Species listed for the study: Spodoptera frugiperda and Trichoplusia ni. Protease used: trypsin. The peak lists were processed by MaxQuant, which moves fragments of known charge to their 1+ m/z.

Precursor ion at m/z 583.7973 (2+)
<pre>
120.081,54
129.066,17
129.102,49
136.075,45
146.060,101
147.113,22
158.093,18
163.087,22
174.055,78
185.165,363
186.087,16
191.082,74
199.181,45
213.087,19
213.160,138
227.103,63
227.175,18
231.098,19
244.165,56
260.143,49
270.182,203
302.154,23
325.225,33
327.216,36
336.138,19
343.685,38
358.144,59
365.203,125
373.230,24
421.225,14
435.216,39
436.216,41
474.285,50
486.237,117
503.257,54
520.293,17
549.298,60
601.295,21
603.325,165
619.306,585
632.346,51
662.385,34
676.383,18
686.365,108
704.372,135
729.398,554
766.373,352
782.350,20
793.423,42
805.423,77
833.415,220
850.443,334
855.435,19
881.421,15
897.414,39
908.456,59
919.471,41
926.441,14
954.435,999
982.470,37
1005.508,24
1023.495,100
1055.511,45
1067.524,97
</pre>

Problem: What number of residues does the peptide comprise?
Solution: Length: 12 residues.

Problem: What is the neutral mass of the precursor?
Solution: 1165.580 Da, the result of (m/z minus 1.00728) times 2.

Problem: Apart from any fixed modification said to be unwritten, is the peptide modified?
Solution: Modifications to report: none.

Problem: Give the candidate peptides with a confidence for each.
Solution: VLGMFPSSGSGK
Confidence: very high

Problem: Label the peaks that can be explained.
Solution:
954.435	y10
619.306	y7
185.165	a2
766.373	y8
270.182	b3
213.160	b2
1067.524	y11
120.081	immonium F
129.102	y1-H2O
897.414	y9
435.216	y5
302.154	int(LGM)
147.113	y1
601.295	y7-H2O
336.138	int(GMF)

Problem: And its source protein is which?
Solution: Vacuolar protein sorting-associated protein 13 (LOC113507727, A0A7E5X254, Trichoplusia ni), residues 3261 to 3272; the same sequence is also encoded elsewhere (other genes: 1).